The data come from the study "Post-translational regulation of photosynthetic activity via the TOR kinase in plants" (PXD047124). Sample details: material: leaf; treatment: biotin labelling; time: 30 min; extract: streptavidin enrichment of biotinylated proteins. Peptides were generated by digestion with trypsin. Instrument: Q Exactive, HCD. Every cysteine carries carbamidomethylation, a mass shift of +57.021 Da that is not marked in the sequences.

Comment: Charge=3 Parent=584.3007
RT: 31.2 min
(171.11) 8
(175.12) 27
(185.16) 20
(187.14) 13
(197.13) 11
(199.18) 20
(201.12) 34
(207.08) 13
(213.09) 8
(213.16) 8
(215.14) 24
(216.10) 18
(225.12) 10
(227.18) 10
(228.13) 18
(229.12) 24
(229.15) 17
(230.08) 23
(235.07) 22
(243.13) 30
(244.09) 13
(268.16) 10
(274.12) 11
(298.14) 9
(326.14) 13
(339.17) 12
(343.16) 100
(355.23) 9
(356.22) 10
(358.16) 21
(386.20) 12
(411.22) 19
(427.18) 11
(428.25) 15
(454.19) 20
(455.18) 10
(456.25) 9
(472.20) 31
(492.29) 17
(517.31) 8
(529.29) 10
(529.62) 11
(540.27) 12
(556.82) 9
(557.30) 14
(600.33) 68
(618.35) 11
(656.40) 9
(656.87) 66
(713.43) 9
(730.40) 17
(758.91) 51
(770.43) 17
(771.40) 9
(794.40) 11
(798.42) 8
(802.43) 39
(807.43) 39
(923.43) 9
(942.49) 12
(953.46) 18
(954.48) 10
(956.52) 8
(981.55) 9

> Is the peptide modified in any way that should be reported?
Yes. Mods: oxidation on M1.

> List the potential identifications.
1) M[Oxidation]SGFLSENRPVQTLR | 99%

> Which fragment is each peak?
y1 (175.12), y4 (517.31), y6 (713.43), y8^2 (492.29), y9^2 (556.82), y10^2 (600.33), y11^2 (656.87), y12^2 (730.40), y13^2 (758.91), y14^2 (802.43), b2 (235.07), a2 (207.08)